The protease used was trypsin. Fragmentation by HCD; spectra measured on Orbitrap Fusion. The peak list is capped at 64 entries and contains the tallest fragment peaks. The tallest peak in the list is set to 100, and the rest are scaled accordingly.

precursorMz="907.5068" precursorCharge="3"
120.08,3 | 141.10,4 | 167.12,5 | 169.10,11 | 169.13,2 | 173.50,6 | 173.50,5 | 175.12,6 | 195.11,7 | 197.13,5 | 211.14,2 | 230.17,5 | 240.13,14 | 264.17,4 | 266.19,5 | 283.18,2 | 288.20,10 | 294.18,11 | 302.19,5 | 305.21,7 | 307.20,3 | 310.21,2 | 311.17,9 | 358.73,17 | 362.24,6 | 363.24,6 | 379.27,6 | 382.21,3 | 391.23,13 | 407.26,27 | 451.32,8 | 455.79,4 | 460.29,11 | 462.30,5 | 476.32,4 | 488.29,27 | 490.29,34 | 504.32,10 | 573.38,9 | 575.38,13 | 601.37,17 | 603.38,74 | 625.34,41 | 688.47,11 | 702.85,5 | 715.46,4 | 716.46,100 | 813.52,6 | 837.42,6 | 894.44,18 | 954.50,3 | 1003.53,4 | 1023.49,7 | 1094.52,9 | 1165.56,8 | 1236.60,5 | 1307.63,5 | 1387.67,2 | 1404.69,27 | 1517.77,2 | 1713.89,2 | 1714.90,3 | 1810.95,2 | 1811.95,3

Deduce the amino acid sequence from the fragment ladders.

A precursor at m/z 907.5068 with charge 3+ means a neutral mass of 2719.499 Da.

Take water plus a proton (19.018) as the start and read the y series from the C-terminus:
y1 175.12: +156.10 = R
y2 288.20: +113.08 = L/I
y4 488.29: +200.09 = a gap that may be A + E (this step gives no order)
y5 625.34: +137.05 = H
y7 837.42: +212.08 = a gap that may be D + P (this step gives no order)
y8 894.44: +57.02 = G
y9 1023.49: +129.05 = E
y10 1094.52: +71.03 = A
y11 1165.56: +71.04 = A
y12 1236.60: +71.04 = A
y13 1307.63: +71.03 = A
y14 1404.69: +97.06 = P
y15 1517.77: +113.08 = L/I
y17 1713.89: +196.12 = a gap that may be P + V (this step gives no order)
y18 1810.95: +97.06 = P
From the end of the y ladder to the whole peptide (MH+): 909.56 = residues left unassigned

b series, N-terminal end first, starting from the mass of a proton (1.007):
b1 362.24: +361.23 = G with the terminal +304.21
b2 490.29: +128.05 = Q
b3 603.38: +113.09 = L/I
b4 716.46: +113.08 = L/I
b5 813.52: +97.06 = P

Given the precursor mass, the b ion at 813.52 and the y ion at 1810.95 break bonds that are 97.04 apart: P

From these steps alone: [+304.2071]-GQLLPPP<gap 196.12>LPAAAAEG<gap 212.08>H<gap 200.09>LR. Read L as L or I.

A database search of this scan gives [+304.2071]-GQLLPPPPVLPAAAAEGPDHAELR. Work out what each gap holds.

196.12 = PV (calculated 196.121)
212.08 = PD (calculated 212.080)
200.09 = AE (calculated 200.080)
Calculated mass 2719.498 Da; observed 2719.499 Da.

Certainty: confident, 99%
Peak labels:
141.10,internal PA-CO
167.12,internal PP-CO
169.10,internal PA
169.13,internal PV-CO
175.12,y1
195.11,internal PP
197.13,internal PV
211.14,internal LP
240.13,internal PAA
288.20,y2
294.18,internal PPV
305.21,cleaved tag
310.21,internal PVL
311.17,internal PAAA
362.24,b1
382.21,internal PAAAA
391.23,internal PPPV
407.26,internal PPVL
462.30,a2
488.29,y4
490.29,b2
504.32,internal PPPVL
575.38,a3
601.37,internal PPPPVL
603.38,b3
625.34,y5
688.47,a4
702.85,y14 2+
716.46,b4
813.52,b5
837.42,y7
894.44,y8
954.50,y19 2+
1023.49,y9
1094.52,y10
1165.56,y11
1236.60,y12
1307.63,y13
1387.67,y14-NH3
1404.69,y14
1517.77,y15
1713.89,y17
1714.90,y17 isotope
1810.95,y18
1811.95,y18 isotope